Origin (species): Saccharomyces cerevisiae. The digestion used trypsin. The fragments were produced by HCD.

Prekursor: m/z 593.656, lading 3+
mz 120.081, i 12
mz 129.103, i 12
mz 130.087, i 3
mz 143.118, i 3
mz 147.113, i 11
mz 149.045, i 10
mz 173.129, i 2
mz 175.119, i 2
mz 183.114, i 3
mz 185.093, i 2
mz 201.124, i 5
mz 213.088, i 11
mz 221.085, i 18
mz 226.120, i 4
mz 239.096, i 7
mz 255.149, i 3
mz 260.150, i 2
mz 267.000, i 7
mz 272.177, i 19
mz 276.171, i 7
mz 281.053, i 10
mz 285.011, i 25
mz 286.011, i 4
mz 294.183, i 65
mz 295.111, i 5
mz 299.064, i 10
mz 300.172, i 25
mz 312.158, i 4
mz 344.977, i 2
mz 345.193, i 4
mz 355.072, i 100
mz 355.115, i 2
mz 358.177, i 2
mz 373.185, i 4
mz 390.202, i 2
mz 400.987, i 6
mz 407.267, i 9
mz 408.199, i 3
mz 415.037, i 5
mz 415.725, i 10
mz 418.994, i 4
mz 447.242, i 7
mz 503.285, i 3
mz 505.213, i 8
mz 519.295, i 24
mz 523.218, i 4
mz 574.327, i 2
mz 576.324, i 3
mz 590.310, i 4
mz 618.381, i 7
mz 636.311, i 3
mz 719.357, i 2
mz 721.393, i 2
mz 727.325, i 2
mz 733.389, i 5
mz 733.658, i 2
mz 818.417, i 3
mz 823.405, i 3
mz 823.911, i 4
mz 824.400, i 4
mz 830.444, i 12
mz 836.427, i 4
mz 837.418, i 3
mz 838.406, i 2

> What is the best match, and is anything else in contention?
EVFM(ox)LVTLPDVPGAFK, confident

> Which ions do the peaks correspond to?
y(2): 294.183
y(5): 519.295
y(8): 830.444
y(1)-H2O: 129.103
immonium F: 120.081
y(1): 147.113
y(8)^2+: 415.725
b(4)-H2O: 505.213
y(2)-H2O: 276.171
y(7): 733.389
a(2): 201.124
b(7): 836.427
int(PDV): 312.158
int(PGA): 226.120
y(1)-NH3: 130.087
b(7)-H2O: 818.417
b(5): 636.311
y(3)^2+: 183.114
int(FM(ox)L): 408.199
b(3)-H2O: 358.177
y(5)^2+: 260.150

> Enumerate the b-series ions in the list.
b5 and b7.